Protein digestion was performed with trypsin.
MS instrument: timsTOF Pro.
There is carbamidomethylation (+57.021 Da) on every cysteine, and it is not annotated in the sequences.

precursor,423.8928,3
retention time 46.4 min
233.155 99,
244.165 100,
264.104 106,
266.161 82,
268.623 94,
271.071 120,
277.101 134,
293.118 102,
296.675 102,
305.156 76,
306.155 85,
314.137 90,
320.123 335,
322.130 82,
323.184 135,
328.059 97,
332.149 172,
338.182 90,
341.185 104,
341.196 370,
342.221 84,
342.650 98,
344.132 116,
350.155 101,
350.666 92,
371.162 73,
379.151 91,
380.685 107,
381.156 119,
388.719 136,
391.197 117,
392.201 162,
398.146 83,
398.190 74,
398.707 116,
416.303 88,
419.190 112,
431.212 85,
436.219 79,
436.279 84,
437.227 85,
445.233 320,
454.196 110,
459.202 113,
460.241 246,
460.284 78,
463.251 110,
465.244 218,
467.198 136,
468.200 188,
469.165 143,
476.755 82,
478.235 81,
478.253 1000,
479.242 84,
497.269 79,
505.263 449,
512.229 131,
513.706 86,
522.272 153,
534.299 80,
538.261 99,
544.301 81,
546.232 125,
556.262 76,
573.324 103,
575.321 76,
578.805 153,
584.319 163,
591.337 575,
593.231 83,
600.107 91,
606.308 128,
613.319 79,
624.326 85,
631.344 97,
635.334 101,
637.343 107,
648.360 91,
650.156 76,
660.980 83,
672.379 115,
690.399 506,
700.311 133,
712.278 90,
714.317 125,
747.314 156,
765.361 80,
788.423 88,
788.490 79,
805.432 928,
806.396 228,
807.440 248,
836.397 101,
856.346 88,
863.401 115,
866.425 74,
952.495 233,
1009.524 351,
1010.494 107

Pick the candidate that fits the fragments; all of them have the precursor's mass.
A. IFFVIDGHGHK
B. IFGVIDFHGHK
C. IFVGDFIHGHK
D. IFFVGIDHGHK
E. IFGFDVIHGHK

E, which is IFGFDVIHGHK. Matched b and y ions: 6 for A, 8 for B, 7 for C, 6 for D and 11 for E.

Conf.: probable, 90%
Assignments:
ion	m/z
y4	478.253
y7	805.432
y5	591.337
y6	690.399
y9 2+	505.263
y3	341.196
y9	1009.524
GFD internal	320.123
IHGH internal	445.233
y4-H2O	460.241
y8	952.495
b4	465.244
HGH internal	332.149
y10 2+	578.805
y3-H2O	323.184
y2-H2O	266.161
y8 2+	476.755